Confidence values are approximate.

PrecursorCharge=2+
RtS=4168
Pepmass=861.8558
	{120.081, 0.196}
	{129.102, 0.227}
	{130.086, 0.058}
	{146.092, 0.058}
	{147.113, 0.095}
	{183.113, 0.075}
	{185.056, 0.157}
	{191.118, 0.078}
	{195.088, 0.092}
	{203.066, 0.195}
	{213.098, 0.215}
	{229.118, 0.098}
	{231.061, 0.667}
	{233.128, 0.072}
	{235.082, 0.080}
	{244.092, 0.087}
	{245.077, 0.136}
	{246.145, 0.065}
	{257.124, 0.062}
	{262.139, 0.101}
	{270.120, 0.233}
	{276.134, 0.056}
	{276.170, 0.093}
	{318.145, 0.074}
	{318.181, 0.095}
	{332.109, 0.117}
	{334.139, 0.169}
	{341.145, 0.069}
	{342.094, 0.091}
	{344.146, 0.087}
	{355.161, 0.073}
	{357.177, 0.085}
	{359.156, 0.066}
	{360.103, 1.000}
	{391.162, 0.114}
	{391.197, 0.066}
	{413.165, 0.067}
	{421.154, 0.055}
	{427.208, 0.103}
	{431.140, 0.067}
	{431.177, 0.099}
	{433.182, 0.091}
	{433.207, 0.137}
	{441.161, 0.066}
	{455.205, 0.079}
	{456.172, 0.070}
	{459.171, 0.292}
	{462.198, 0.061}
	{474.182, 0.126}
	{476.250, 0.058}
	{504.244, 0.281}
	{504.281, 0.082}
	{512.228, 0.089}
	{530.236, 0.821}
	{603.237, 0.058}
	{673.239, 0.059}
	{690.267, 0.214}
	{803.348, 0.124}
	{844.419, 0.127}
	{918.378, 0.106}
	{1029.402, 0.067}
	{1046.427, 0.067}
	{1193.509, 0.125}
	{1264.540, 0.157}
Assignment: DDEVAFQDLC[+57.0215]PYGHG
Probability: 0.99
Modifications: carbamidomethylation on C10; Elemental formula: C74H103N19O27S; Precursor error: -1.2 ppm; Intensity explained: 70%; Bonds covered: 12 of 14; From protein: Fibrillin-2 (FBN2, P35556); Species: Homo sapiens; Measured neutral mass: 1721.697 Da; Residues whose order the peaks leave open: H14-G15
Peaks accounted for: 120.081 = imm F | 195.088 = y2-H2O | 203.066 = a2 | 213.098 = y2 | 229.118 = internal-EV | 231.061 = b2 | 244.092 = internal-QD | 245.077 = internal-DE | 270.120 = y3 | 276.134 = internal-FQ | 318.145 = internal-PYG | 318.181 = internal-VAF | 332.109 = a3 | 342.094 = b3-H2O | 344.146 = internal-DEV | 357.177 = internal-QDL | 360.103 = b3 | 391.162 = internal-FQD | 421.154 = internal-C[+57.0215]PY | 431.177 = a4 | 433.182 = y4 | 441.161 = b4-H2O | 455.205 = internal-PYGH | 459.171 = b4 | 462.198 = internal-AFQD | 504.244 = internal-FQDL | 530.236 = y5 | 690.267 = y6 | 803.348 = y7 | 918.378 = y8 | 1029.402 = y9-NH3 | 1046.427 = y9 | 1193.509 = y10 | 1264.540 = y11

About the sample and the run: Organism(s): Homo sapiens. Conditions of this sample: clinical group: histologically normal; time: fetal; material: placenta; extract: basic reversed-phase peptide fractionation; method: basic reversed-phase fractionation, LTQ Orbitrap Elite; fraction: 04. Fragmentation | HCD.